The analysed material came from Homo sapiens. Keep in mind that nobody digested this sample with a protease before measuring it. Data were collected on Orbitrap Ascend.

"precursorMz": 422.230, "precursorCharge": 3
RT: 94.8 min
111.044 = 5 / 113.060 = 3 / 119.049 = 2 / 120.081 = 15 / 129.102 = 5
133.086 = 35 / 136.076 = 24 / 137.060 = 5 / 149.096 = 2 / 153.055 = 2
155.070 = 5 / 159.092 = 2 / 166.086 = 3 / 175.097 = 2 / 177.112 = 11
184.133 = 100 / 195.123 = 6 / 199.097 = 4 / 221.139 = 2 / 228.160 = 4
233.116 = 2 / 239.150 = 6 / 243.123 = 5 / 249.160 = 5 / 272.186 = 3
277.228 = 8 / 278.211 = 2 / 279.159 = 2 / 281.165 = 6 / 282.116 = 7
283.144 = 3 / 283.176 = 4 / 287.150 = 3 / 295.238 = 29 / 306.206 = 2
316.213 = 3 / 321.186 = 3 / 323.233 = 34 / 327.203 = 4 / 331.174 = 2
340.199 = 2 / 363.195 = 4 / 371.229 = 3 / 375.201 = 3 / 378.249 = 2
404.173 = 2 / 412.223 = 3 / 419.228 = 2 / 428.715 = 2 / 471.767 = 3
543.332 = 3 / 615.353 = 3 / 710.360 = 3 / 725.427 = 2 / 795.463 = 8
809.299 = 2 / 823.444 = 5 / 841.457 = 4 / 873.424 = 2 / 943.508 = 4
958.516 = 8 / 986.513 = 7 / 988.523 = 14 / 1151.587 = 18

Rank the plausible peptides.
* LYFDRKYLF 99%

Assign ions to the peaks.
y1+ at 166.09; y6+ at 841.46; y7+ at 988.52; y8+ at 1151.59; b6+ at 823.44; b6++ at 412.22; b7+ at 986.51; a2+ at 249.16; a7+ at 958.52; imm. F at 120.08; imm. Y at 136.08

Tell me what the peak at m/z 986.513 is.
Identity of m/z 986.513: b7+ - the first 7 residues (LYFDRKY), charge 1+.

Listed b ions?
b6 and b7.

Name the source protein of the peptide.
Gliomedin (GLDN, Q6ZMI3), residues 410 to 418.